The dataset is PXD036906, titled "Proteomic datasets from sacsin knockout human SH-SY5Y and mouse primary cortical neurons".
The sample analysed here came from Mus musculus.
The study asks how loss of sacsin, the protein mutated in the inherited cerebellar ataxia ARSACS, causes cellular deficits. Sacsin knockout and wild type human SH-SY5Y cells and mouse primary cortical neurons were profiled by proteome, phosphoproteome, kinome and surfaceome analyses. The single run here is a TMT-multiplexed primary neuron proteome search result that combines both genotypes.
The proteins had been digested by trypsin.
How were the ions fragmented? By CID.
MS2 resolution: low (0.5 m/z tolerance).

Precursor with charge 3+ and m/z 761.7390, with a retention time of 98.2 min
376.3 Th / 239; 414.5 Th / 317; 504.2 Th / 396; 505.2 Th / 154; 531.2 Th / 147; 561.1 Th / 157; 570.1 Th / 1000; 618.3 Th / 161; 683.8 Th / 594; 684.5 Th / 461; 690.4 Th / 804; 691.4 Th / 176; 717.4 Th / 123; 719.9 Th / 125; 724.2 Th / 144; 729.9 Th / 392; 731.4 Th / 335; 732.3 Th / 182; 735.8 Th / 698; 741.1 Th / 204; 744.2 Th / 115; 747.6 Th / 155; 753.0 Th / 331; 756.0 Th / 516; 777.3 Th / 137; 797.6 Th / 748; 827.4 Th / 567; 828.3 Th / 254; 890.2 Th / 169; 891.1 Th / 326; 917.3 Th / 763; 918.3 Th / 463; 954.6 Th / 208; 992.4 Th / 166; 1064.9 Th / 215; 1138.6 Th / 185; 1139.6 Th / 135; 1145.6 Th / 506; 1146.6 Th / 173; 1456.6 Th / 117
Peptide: (tmt)-C(cam)EVIGEPMPTIHWQK(tmt) (99%)
Mods: a TMT 6/10/11-plex tag on the N-terminus, carbamidomethylation on C1 and a TMT 6/10/11-plex tag on K15; Molecular formula: C97[13C]8H165N23[15N]2O27S2; Precursor error: -0.2 ppm; Bond coverage: 8 of 14; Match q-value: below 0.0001; Organism: Mus musculus; Neutral mass: 2282.195 Da
Labelled peaks: [(570.1, "y7^2"), (690.4, "y3"), (917.3, "b6"), (797.6, "b12^2"), (683.8, "y9^2"), (827.4, "y4"), (756.0, "p-H2O^3"), (1145.6, "b8"), (918.3, "b6 13C"), (504.2, "y2"), (731.4, "b4"), (414.5, "y4^2"), (828.3, "y4 13C"), (376.3, "y1"), (954.6, "b14^2"), (1138.6, "y7"), (732.3, "b4 13C"), (691.4, "y3 13C"), (1146.6, "b8 13C"), (890.2, "b13^2"), (618.3, "b3"), (561.1, "y7-H2O^2"), (505.2, "y2 13C"), (777.3, "y11^2"), (1139.6, "y7 13C"), (719.9, "b11-H2O^2"), (1456.6, "b11")]